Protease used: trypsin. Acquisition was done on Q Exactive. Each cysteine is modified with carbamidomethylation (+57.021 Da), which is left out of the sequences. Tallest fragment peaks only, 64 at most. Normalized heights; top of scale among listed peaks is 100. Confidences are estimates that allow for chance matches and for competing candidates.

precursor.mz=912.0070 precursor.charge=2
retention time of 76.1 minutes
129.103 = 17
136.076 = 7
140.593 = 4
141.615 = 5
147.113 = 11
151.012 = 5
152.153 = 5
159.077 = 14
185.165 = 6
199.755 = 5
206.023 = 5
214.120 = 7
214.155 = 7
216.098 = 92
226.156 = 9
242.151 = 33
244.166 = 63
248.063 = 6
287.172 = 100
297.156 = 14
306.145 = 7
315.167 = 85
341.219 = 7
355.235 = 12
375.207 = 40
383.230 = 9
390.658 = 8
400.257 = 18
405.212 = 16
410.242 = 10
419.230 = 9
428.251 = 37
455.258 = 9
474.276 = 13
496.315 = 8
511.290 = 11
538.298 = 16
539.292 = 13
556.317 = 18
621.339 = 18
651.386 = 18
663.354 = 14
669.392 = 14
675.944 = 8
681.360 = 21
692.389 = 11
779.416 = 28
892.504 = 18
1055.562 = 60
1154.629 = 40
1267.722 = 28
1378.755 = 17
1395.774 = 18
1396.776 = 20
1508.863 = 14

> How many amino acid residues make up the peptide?
Length: 17 residues.

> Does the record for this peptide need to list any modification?
Negative.

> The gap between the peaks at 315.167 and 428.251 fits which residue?
The gap comes to 113.084. The residue that fits is leucine or isoleucine (L/I), residue mass 113.084.

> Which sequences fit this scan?
TGGVIQLVYLSAFVMPK
ID confidence: near certain, 99%

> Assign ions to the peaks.
ion	m/z
y1-H2O	129.103
immonium Y	136.076
y1	147.113
b2	159.077
int GGV	214.120
int IQ-CO	214.155
b3	216.098
y2-H2O	226.156
int IQ	242.151
y2	244.166
a4	287.172
b4-H2O	297.156
int SAF	306.145
b4	315.167
int VIQ	341.219
int IQL	355.235
y3	375.207
a5	400.257
int SAFV	405.212
b5-H2O	410.242
int LSAF	419.230
b5	428.251
y4	474.276
b6-H2O	538.298
y5	621.339
b7-H2O	651.386
b7	669.392
y6	692.389
y7	779.416
y8	892.504
y9	1055.562
y10	1154.629
y11	1267.722
y12-NH3	1378.755
y12	1395.774
y12 iso1	1396.776
y13	1508.863

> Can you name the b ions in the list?
b2, b3, b4, b5 and b7.

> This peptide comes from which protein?
AB hydrolase-1 domain-containing protein (FUG_LOCUS35217, A0A2H3FKL3, Gibberella zeae), residues 102 to 118.

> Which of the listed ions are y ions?
y1, y2, y3, y4, y5, y6, y7, y8, y9, y10, y11, y12 and y13.